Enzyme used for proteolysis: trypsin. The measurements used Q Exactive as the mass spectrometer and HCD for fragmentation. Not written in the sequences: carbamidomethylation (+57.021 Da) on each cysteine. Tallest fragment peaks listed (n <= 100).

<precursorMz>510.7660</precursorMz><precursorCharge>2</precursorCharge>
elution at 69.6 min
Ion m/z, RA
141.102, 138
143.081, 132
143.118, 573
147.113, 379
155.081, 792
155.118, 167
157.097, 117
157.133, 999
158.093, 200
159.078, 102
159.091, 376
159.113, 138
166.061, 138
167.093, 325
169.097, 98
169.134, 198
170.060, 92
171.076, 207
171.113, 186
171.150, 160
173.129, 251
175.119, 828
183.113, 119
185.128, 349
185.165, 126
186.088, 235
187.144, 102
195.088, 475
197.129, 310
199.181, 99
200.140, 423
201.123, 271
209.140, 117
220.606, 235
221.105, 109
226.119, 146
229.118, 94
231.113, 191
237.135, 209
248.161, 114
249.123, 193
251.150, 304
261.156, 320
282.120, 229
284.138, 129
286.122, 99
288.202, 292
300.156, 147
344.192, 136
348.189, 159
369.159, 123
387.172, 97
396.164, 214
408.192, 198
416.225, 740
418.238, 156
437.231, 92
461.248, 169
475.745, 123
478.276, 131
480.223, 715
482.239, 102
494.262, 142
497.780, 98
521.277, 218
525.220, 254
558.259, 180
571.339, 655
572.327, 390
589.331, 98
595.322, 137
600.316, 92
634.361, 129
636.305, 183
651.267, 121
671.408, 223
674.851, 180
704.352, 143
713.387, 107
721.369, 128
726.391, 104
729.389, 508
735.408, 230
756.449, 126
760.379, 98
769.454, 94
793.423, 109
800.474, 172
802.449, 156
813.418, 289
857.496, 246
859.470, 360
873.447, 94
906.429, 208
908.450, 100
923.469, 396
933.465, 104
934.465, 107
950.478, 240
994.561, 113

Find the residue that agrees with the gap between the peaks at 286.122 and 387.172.
A difference of 101.050 is observed; it matches threonine (T), residue mass 101.048.

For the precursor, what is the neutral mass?
Take the m/z, subtract 1.00728, multiply what remains by 2, and you get 1019.517 Da.

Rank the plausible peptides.
PGMTLLM[Oxidation]NK (confidence 0.99)

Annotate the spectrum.
147.113 (y1) | 155.081 (b2) | 261.156 (y2) | 286.122 (b3) | 344.192 (y3-CH4SO) | 369.159 (b4-H2O) | 387.172 (b4) | 408.192 (y3) | 482.239 (b5-H2O) | 521.277 (y4) | 595.322 (b6-H2O) | 634.361 (y5) | 671.408 (y6-CH4SO) | 735.408 (y6) | 760.379 (b7) | 802.449 (y7-CH4SO) | 859.470 (y8-CH4SO) | 923.469 (y8)

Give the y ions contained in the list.
y1, y2, y3, y4, y5, y6 and y8.

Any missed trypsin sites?
Missed sites: 0.

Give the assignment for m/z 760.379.
That peak, m/z 760.379, is b7: the first 7 residues (PGMTLLM), charge 1+.